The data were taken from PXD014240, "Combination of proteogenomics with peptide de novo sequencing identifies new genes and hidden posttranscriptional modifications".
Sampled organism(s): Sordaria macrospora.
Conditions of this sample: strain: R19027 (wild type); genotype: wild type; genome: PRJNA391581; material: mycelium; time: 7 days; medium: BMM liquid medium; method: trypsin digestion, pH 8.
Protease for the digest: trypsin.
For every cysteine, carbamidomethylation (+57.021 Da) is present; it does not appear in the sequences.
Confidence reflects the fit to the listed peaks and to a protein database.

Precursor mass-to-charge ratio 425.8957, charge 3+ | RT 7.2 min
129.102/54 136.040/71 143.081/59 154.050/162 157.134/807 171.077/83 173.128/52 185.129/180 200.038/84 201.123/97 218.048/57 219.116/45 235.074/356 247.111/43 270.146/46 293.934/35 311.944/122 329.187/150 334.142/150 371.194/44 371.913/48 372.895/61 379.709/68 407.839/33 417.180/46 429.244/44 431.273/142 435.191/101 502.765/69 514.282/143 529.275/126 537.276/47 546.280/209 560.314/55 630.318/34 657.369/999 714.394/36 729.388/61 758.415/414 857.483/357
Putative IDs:
* ALSM[Oxidation]VTPEQRK (secure, 99%)
Mods: oxidation on M4; Calculated monoisotopic mass: 1274.6653 Da; Matched intensity: 80%; Bond coverage: 7 of 10; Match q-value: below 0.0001; Source protein: Farnesyl diphosphate synthase (SMACR_03244, A0A8S9A2J7); Taxon: Sordaria macrospora
Labelled peaks:
ion	m/z
y1-H2O	129.102
a2	157.134
internal LS-CO	173.128
b2	185.129
internal LS	201.123
internal M[Oxidation]V-CO	219.116
internal SM[Oxidation]	235.074
internal M[Oxidation]V	247.111
y5++	329.187
internal SM[Oxidation]V	334.142
y6-NH3++	371.194
y6++	379.709
y7++	429.244
y3	431.273
internal SM[Oxidation]VT	435.191
y8++	502.765
y9-CH4SO++	514.282
y9-H2O++	537.276
y9++	546.280
y4	560.314
y5	657.369
y6	758.415
y7	857.483